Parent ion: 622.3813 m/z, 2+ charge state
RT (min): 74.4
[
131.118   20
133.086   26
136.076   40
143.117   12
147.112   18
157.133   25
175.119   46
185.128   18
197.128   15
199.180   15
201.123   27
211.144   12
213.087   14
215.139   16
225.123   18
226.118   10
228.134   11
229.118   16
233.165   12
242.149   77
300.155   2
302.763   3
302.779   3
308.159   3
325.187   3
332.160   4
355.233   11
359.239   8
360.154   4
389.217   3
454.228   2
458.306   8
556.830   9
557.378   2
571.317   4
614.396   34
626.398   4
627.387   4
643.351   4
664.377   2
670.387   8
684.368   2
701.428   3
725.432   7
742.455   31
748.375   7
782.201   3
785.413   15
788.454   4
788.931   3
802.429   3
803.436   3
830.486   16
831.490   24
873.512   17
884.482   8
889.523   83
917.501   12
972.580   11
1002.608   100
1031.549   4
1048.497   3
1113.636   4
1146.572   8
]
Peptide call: IQIFQGVVLAR
Est. probability: 0.99
Alternatives: n/a
PTMs: none
Theoretical neutral mass: 1242.7448 Da
Precursor error: +2.6 ppm
Explained intensity: 50%
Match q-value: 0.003
Measured neutral mass: 1242.748 Da
Residues whose order the peaks leave open: I1-Q2, L9-A10
Matched peaks: int LA-CO at 157.133 | y1 at 175.119 | int LA at 185.128 | b2-NH3 at 225.123 | b2 at 242.149 | b3 at 355.233 | y3 at 359.239 | int QIF at 389.217 | y4 at 458.306 | y5 at 557.378 | y6 at 614.396 | y7-NH3 at 725.432 | y7 at 742.455 | y8 at 889.523 | y9 at 1002.608 | y10-NH3 at 1113.636

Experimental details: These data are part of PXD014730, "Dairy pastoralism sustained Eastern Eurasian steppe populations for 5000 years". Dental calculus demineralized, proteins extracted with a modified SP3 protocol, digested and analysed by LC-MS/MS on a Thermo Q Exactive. The sample: organism: Homo sapiens (ancient); material: dental calculus; extract: demineralized, SP3 protein extraction. enzyme=trypsin. The instrument in this experiment was Q Exactive.